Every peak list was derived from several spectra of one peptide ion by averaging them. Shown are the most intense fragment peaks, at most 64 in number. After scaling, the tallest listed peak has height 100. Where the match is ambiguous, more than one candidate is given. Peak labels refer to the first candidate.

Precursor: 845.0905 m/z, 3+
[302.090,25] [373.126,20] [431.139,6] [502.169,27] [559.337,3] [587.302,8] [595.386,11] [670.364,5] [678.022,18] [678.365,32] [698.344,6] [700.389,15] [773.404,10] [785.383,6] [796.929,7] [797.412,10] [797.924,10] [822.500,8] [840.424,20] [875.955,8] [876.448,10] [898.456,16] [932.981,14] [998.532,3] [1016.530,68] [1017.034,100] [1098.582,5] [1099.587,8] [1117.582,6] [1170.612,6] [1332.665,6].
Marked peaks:
b3 302.090
b4 373.126
b5 502.169
int PALASF 587.302
y6 698.344
y7 785.383
y14^2+ 796.929
y15^2+ 840.424
y16^2+ 875.955
y16^2+ M+1 876.448
y8 898.456
y19^2+ 1016.530
y19^2+ M+1 1017.034
y10 1098.582
y12 1332.665
Best match: DADAEPALASFLYATVLSHASLDR
Conf.: 0.90
Calculated mass: 2532.2496 Da
Share of listed intensity explained: 67%
Bond coverage: 11 of 23

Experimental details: This sample is of Zea mays origin. Fragment ions were generated by CID.